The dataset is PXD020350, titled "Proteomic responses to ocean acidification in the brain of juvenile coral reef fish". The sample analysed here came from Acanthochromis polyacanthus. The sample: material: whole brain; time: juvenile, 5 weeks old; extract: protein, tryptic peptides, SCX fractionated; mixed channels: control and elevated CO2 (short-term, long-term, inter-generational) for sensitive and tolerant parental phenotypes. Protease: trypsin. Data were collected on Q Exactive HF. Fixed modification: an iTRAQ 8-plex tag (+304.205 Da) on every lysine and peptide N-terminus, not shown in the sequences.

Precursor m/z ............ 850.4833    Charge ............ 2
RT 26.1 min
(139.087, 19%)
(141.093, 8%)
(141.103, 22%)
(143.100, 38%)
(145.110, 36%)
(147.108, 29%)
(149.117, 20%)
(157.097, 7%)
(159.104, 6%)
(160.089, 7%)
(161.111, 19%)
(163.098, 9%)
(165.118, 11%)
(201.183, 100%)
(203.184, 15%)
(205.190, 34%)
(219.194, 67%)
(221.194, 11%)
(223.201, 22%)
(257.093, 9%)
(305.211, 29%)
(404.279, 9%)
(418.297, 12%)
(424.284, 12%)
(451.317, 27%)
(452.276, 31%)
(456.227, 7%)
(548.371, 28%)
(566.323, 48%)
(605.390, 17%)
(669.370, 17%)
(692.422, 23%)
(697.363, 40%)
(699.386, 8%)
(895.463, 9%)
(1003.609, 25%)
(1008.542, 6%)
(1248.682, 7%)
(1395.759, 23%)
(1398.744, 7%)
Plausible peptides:
1) FNMPTISGPK, confident, 99%
Formula: C63[13C]14H126N18[15N]2O20S | Monoisotopic mass: 1698.9588 Da | Explained intensity: 36% | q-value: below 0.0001 | Observed mass: 1698.952 Da
Assigned peaks: b2 = 566.323; b3 = 697.363; b1 = 452.276; tag ion = 305.211; y2 = 548.371; y1 = 451.317; y7 = 1003.609; y4 = 692.422; y3 = 605.390; a3 = 669.370; a1 = 424.284; b5 = 895.463; y9 = 1248.682; b6 = 1008.542